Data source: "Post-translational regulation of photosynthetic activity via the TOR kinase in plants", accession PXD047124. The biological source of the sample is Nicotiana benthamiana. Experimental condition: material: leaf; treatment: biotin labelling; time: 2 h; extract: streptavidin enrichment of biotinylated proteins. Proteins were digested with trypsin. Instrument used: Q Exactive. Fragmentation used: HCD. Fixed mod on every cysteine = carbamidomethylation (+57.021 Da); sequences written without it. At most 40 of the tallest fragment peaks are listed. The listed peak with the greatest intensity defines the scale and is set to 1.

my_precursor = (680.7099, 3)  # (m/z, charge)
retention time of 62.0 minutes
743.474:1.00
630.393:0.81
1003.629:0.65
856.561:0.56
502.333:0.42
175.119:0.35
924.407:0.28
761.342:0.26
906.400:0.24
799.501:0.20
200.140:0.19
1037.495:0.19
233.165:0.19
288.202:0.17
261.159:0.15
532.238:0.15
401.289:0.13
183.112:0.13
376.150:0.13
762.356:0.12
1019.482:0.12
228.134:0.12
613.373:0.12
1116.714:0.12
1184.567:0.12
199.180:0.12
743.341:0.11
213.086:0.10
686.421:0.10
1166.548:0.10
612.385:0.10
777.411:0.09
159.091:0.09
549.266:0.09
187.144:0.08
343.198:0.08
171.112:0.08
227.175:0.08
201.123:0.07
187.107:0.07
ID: QVGYTPDYLFLLQTILR (prob. 99%)
PTMs: none | Elemental formula: C97H150N22O26 | Theoretical neutral mass: 2039.1092 Da | Precursor mass error: -0.6 ppm | Intensity explained: 87% | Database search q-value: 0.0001 | Residues whose order the peaks leave open: Q1-V2, G3-T5, P6-D7
Peaks accounted for:
y1	175.119
y2	288.202
y3	401.289
y4	502.333
y5	630.393
y6	743.474
y7	856.561
y8	1003.629
y9	1116.714
b2	228.134
b5	549.266
b7	761.342
b8	924.407
b9	1037.495
b10	1184.567
y5-H2O	612.385
y5-NH3	613.373
b5-NH3	532.238
b7-H2O	743.341
b8-H2O	906.400
b9-H2O	1019.482
b10-H2O	1166.548
a2	200.140
int(LL-CO)	199.180
int(PD)	213.086
int(LL)	227.175
int(LF-CO)	233.165
int(LF)	261.159
int(LQT)	343.198
int(PDY)	376.150